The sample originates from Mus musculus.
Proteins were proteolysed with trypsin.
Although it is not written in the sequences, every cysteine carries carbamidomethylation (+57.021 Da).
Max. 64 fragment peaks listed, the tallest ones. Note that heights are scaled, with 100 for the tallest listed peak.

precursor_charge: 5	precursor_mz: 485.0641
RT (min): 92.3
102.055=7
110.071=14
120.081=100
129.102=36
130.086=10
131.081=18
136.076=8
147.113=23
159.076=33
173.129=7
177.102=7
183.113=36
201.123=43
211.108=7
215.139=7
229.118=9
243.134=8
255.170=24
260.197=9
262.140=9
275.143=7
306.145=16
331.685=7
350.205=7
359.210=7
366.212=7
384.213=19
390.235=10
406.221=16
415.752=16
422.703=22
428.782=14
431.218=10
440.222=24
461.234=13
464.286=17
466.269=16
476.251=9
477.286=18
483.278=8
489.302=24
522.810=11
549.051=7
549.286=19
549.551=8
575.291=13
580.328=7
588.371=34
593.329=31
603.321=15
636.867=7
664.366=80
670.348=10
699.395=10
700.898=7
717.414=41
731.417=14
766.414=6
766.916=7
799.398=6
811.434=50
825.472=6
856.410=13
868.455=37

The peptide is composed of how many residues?
Number of residues: 21.

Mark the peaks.
mz,ion
147.113,y1 +K
262.140,y2 +D
603.321,y5 +QGR
731.417,y6 +K
366.212,y6^2
466.269,y8^2 +TV
522.810,y9^2 +I
580.328,y10^2 +D
636.867,y11^2 +L
700.898,y12^2 +Q
766.414,y13^2 +M
229.118,b2 +EV
575.291,b10^2
129.102,y1-H2O
130.086,y1-NH3
211.108,b2-H2O
102.055,a1
201.123,a2
110.071,immonium H
766.916,y13^2+i

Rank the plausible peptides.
{"EVPNTVHLMQLDITVKQGRDK": "99%"}